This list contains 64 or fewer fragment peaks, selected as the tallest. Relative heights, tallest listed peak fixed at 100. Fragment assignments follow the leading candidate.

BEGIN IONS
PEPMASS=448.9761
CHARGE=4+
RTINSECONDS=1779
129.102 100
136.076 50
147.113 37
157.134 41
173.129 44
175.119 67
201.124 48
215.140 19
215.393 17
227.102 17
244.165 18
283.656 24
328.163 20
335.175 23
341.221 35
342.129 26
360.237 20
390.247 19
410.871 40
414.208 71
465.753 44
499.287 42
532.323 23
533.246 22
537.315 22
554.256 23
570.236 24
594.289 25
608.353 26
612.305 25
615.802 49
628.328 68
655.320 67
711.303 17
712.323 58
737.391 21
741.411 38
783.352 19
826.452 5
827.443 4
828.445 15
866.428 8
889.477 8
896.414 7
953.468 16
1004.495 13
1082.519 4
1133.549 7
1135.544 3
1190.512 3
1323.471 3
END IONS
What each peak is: {"y1 +R": 175.119, "y3 +KS": 390.247, "y4 +F": 537.315, "y5 +A": 608.353, "y6 +E": 737.391, "y7 +E": 866.428, "y8 +S": 953.468, "y9 +E": 1082.519, "b4": 414.208, "b6 +PT": 612.305, "y9-17^2": 533.246, "b6-18": 594.289}
Top candidate: ARADPTVESEEAFKSR
Confidence: 0.99
Mods: none
Intensity explained: 23%
Cleavages seen: 10 of 15
From protein: Mortality factor 4-like protein 2 (Morf4l2, Q9R0Q4)
Location: 103-118
Observed mass: 1791.875 Da
Residues whose order the peaks leave open: A1-D4, P5-T6, K14-S15

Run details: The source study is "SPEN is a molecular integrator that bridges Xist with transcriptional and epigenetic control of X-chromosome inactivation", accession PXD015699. Sample from Mus musculus. Experimental condition: material: nuclear extract; extract: GFP-trap immunoprecipitate. The protease used was trypsin. Fragmentation: HCD; instrument: Q Exactive HF-X.